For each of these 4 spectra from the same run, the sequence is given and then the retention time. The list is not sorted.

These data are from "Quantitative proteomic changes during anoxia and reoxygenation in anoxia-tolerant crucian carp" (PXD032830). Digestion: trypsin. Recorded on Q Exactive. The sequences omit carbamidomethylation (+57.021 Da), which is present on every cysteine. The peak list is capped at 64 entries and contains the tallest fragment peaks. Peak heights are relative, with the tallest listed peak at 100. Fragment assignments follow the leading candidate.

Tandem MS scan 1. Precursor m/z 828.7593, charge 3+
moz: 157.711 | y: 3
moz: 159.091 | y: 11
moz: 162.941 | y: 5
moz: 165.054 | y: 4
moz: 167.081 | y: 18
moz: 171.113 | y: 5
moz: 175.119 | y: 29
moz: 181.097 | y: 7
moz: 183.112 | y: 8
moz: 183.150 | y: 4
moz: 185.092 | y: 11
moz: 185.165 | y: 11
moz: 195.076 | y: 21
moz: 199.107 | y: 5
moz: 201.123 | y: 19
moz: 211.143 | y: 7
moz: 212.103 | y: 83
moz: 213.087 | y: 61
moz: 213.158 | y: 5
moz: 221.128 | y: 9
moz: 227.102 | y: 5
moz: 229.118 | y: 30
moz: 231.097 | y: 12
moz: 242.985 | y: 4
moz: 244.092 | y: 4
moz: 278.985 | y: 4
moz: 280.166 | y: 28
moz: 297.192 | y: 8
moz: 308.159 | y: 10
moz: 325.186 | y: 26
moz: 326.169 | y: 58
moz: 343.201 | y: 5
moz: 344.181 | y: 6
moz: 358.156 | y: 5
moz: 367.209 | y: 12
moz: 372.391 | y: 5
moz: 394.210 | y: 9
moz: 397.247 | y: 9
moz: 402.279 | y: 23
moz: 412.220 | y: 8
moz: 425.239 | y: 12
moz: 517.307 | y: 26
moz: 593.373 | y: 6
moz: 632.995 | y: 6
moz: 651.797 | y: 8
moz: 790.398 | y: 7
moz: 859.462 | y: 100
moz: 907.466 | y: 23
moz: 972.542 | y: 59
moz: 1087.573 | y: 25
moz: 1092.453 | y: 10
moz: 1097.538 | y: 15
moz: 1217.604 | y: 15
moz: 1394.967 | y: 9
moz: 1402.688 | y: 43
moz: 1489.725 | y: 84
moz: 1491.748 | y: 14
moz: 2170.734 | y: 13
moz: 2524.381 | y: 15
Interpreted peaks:
| m/z | ion |
|---|---|
| 175.119 | y1+ +R |
| 402.279 | y3+ +VK |
| 517.307 | y4+ +D |
| 859.462 | y8+ |
| 972.542 | y9+ +I |
| 1087.573 | y10+ +D |
| 1402.688 | y12+ +WE |
| 1489.725 | y13+ +S |
| 231.097 | b2+ +ET |
| 344.181 | b3+ +I |
| 308.159 | y5-NH3++ |
| 213.087 | b2-H2O+ |
| 326.169 | b3-H2O+ |
| 425.239 | b4-H2O+ |
| 171.113 | internal IG |
| 183.112 | internal IS-H2O |
| 185.165 | internal IV-CO |
| 201.123 | internal IS |
| 212.103 | internal PN |
| 213.158 | internal IV |
| 229.118 | internal VE |
| 325.186 | internal PNI |
| 412.220 | internal PNIS |
| 159.091 | immonium W |
Peptide call: ETIVEVPNISWEDIGGLDDVKR - 99%
Retention time: 129.1 min

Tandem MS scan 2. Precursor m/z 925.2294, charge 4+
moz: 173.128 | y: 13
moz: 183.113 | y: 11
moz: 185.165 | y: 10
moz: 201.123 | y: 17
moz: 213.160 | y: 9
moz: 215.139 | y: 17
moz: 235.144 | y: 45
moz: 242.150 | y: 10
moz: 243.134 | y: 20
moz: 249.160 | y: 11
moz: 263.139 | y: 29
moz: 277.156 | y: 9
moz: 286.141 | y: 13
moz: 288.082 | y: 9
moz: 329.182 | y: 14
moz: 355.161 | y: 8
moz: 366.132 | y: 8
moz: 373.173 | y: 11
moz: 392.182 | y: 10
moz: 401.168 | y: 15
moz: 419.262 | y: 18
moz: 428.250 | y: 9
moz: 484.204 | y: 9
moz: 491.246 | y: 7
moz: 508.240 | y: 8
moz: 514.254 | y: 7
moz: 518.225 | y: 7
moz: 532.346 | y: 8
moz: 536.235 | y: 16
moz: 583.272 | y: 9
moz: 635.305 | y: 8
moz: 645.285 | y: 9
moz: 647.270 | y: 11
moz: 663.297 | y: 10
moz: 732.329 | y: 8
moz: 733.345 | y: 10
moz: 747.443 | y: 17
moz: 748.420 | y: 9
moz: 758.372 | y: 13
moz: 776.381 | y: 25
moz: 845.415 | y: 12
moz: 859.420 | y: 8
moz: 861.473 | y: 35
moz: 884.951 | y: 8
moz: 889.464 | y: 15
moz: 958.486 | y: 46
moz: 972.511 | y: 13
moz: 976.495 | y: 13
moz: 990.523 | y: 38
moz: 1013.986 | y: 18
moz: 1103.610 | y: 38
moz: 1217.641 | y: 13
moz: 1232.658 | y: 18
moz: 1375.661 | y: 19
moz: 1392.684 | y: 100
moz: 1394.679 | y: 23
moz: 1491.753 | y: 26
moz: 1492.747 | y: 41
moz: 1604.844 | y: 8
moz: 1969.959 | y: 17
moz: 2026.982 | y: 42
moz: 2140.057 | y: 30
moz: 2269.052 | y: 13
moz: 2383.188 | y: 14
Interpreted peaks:
| m/z | ion |
|---|---|
| 419.262 | y4+ |
| 532.346 | y5+ +L |
| 747.443 | y8+ +GGT |
| 861.473 | y9+ +N |
| 990.523 | y10+ +E |
| 1103.610 | y11+ +I |
| 1232.658 | y12+ +E |
| 1392.684 | y13+ +C |
| 1491.753 | y14+ +V |
| 1604.844 | y15+ +L |
| 1969.959 | y18+ +SDY |
| 2026.982 | y19+ +G |
| 1013.986 | y19++ |
| 2140.057 | y20+ +I |
| 263.139 | b2+ +VY |
| 491.246 | b4+ +ID |
| 663.297 | b6+ +DG |
| 776.381 | b7+ +L |
| 889.464 | b8+ +I |
| 976.495 | b9+ +S |
| 1217.641 | b11+ +LQ |
| 972.511 | y10-H2O+ |
| 1375.661 | y13-NH3+ |
| 645.285 | b6-H2O+ |
| 758.372 | b7-H2O+ |
| 958.486 | b9-H2O+ |
| 235.144 | a2+ |
| 635.305 | a6+ |
| 173.128 | internal IS-CO |
| 183.113 | internal IS-H2O |
| 185.165 | internal VL-CO |
| 201.123 | internal IS |
| 213.160 | internal VL |
| 215.139 | internal TL |
| 242.150 | internal LQ |
| 243.134 | internal LE |
| 249.160 | internal YI-CO |
| 277.156 | internal YI |
| 286.141 | internal DGL |
| 288.082 | internal DDG |
| 329.182 | internal SLQ |
| 366.132 | internal SDY |
| 373.173 | internal IGSD |
| 392.182 | internal YID |
| 401.168 | internal IDDG |
| 428.250 | internal SLQV |
| 1492.747 | y14+ isotope |
Peptide call: VYIDDGLISLQVLEIGSDYLVCEIENGGTLGSKK - 99%
Retention time: 166.3 min

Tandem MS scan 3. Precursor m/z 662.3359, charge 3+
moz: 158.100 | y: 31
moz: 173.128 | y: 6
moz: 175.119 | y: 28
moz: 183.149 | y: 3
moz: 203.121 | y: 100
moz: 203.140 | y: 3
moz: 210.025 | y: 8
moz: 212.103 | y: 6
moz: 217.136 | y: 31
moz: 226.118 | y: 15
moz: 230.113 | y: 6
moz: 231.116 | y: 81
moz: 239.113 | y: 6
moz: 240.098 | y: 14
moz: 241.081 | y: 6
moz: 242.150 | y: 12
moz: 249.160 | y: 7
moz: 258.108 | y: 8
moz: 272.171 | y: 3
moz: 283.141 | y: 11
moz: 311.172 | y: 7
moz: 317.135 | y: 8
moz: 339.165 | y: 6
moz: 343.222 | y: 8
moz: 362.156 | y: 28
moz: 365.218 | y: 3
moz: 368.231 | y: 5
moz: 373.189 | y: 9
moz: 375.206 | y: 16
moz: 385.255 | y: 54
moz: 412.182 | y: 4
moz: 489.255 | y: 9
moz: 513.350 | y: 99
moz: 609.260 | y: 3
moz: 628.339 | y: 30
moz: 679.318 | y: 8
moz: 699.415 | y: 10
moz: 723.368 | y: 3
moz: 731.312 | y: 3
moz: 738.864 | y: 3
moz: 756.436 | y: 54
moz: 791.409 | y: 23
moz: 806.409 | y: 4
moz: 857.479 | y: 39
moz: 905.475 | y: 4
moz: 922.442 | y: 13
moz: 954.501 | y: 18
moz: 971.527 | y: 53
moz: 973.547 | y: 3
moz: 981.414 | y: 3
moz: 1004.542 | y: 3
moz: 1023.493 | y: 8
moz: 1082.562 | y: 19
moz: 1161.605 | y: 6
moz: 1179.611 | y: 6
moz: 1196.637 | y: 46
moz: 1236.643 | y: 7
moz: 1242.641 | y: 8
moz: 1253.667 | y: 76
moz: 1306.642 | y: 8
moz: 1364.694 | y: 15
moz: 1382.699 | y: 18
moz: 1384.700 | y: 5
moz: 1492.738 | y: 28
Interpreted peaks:
| m/z | ion |
|---|---|
| 175.119 | y1+ +R |
| 385.255 | y3+ +PL |
| 513.350 | y4+ +K |
| 699.415 | y6+ +AD |
| 756.436 | y7+ +G |
| 857.479 | y8+ +T |
| 971.527 | y9+ +N |
| 1196.637 | y11+ +PQ |
| 1253.667 | y12+ +G |
| 1382.699 | y13+ +E |
| 231.116 | b2+ +MV |
| 362.156 | b3+ +M |
| 368.231 | y3-NH3+ |
| 954.501 | y9-NH3+ |
| 1082.562 | y10-NH3+ |
| 1179.611 | y11-NH3+ |
| 1236.643 | y12-NH3+ |
| 1364.694 | y13-H2O+ |
| 1492.738 | y14-H2O+ |
| 203.121 | a2+ |
| 212.103 | internal TGA-H2O |
| 226.118 | internal PQ |
| 230.113 | internal TGA |
| 240.098 | internal QE-H2O |
| 242.150 | internal IQ |
| 258.108 | internal QE |
| 283.141 | internal GPQ |
| 373.189 | internal MIQ |
| 412.182 | internal QEGP |
Peptide call: MVMIQEGPQNTGADKPLR - 99%
Retention time: 43.3 min

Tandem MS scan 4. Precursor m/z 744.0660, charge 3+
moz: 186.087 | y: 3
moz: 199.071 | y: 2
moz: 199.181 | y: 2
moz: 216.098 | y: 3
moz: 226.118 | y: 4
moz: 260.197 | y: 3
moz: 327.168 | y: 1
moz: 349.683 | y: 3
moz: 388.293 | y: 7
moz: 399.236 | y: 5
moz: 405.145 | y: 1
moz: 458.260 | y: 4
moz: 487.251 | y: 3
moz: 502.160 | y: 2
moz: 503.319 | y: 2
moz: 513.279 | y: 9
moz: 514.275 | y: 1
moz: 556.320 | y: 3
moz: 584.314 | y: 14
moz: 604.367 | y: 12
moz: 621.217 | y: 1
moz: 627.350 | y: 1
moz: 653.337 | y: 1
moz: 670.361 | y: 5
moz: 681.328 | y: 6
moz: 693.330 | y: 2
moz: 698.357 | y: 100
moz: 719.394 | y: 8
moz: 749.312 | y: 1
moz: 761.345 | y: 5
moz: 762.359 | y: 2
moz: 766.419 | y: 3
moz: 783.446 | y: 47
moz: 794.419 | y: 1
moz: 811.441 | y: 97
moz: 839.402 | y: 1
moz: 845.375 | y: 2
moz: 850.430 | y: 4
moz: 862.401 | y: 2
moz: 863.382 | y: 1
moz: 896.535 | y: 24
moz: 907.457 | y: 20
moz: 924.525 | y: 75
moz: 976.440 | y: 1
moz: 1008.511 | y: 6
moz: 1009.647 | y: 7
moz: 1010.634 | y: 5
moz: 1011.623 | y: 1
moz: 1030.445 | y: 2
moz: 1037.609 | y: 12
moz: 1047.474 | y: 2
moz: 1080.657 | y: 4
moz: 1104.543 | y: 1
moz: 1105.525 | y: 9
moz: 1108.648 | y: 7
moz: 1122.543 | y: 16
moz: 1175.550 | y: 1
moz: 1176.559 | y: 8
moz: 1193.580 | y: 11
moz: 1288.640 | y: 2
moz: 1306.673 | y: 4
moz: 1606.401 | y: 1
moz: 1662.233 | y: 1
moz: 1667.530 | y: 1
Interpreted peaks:
| m/z | ion |
|---|---|
| 260.197 | y2+ +IK |
| 388.293 | y3+ +K |
| 503.319 | y4+ +D |
| 604.367 | y5+ +T |
| 719.394 | y6+ +D |
| 850.430 | y7+ +M |
| 907.457 | y8+ +G |
| 1008.511 | y9+ +T |
| 1122.543 | y10+ +N |
| 1193.580 | y11+ +A |
| 1306.673 | y12+ +I |
| 399.236 | b3+ +RIE |
| 513.279 | b4+ +N |
| 584.314 | b5+ +A |
| 698.357 | b6+ +N |
| 349.683 | b6++ |
| 811.441 | b7+ +I |
| 924.525 | b8+ +L |
| 1037.609 | b9+ +I |
| 1108.648 | b10+ +A |
| 1104.543 | y10-H2O+ |
| 1105.525 | y10-NH3+ |
| 1176.559 | y11-NH3+ |
| 681.328 | b6-NH3+ |
| 794.419 | b7-NH3+ |
| 556.320 | a5+ |
| 670.361 | a6+ |
| 783.446 | a7+ |
| 896.535 | a8+ |
| 1080.657 | a10+ |
| 186.087 | internal NA |
| 216.098 | internal NT |
| 405.145 | internal TGMD |
| 458.260 | internal TDKI |
Peptide call: RIENANILIANTGMDTDKIK - 99%
Retention time: 61.5 min